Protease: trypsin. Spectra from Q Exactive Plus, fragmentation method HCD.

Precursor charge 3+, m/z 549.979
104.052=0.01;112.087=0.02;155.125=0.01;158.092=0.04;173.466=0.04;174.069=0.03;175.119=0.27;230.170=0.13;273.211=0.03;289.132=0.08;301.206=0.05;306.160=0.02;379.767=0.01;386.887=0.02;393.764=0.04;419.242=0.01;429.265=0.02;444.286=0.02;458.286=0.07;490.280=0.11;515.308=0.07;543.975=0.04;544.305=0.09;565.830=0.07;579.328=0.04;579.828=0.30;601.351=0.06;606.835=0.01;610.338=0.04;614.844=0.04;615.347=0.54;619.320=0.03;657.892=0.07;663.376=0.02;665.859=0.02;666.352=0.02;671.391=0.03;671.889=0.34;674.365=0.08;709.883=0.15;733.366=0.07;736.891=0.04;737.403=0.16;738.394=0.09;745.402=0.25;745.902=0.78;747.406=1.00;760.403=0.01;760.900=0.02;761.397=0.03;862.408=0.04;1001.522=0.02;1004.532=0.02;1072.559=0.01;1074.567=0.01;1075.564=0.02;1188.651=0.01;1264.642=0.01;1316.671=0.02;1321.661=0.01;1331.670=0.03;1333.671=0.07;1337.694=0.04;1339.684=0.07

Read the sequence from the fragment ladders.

The precursor sits at m/z 549.979 with charge 3+, so the neutral mass is 1646.915 Da.

y series read C-terminus first; origin at water plus a proton (19.018):
y1 175.119: +156.101 = R
y2 306.160: +131.041 = M
y3 419.242: +113.082 = L/I
y4 490.280: +71.038 = A
y5 619.320: +129.040 = E
y6 733.366: +114.046 = N
y7 862.408: +129.042 = E
Gap between the last y ion and the whole peptide (MH+): 785.51 = a gap (residues unknown)

b ladder as read from the N-terminus, with a proton (1.007) as the base:
b1 301.206: +300.199 = A with the terminal +229.16
b2 429.265: +128.059 = Q

From b 429.265, y 862.408 and the neutral mass: 357.26 = K(+229.16)

The sequence assigned to this spectrum is (+229.16)-AQK(+229.16)ENEAIMR, and its computed mass is 1646.918 Da. Caveat: nothing in these steps tells L from I.

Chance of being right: 99%
Peak assignments:
imm M	104.05
imm R-NH3	112.09
y1-NH3	158.09
y1	175.12
whole tag	230.17
a1	273.21
y2-NH3	289.13
b1	301.21
y2	306.16
b3^2	393.76
y3	419.24
b2	429.27
b4^2	458.29
y4	490.28
b5^2	515.31
precursor-H2O^3	543.98
precursor-NH3^3	544.31
b6^2	579.83
K(+229.16)EN internal	601.35
b7-NH3^2	606.84
y8^2	610.34
b7^2	615.35
y5	619.32
b8-NH3^2	663.38
b8^2	671.89
y9^2	674.37
y6	733.37
b9^2	737.40
y7	862.41